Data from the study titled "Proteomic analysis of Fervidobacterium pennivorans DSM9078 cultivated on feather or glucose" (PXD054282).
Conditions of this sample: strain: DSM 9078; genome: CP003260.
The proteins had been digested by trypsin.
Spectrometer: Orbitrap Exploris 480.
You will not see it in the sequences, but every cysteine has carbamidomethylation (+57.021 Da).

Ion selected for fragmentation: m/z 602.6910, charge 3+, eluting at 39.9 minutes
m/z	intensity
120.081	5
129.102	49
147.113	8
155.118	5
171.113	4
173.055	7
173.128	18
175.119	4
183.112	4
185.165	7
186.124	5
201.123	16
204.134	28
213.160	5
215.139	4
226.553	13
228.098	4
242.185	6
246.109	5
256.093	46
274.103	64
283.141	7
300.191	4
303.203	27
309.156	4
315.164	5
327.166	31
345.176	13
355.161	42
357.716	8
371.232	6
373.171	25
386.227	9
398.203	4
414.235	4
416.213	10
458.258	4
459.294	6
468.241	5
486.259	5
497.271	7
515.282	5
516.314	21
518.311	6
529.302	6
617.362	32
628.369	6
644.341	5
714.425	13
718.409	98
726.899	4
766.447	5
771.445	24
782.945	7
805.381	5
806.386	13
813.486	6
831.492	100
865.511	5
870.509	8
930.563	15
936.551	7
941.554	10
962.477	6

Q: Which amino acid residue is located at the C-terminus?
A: Residue: lysine (K).

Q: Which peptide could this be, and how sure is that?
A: IKIGEGPAVAVGPVTNRK
Match probability: 99%

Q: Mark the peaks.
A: {"129.10": "y1-H2O", "771.45": "y7", "714.43": "y6", "941.55": "y9", "386.23": "y7(2+)", "870.51": "y8", "357.72": "y6(2+)", "147.11": "y1", "936.55": "b10", "782.95": "y16(2+)", "518.31": "y4", "242.19": "b2", "766.45": "b8", "865.51": "b9"}
Probably co-isolated: GDTVITTGGVVGK, charge 2, m/z 602.33; its peaks: b2 173.06, y2 204.13, b3 274.10, y3 303.20, b4 373.17, y5 459.29, b5 486.26, y6 516.31, y7 617.36, y8 718.41, y9 831.49, y10 930.56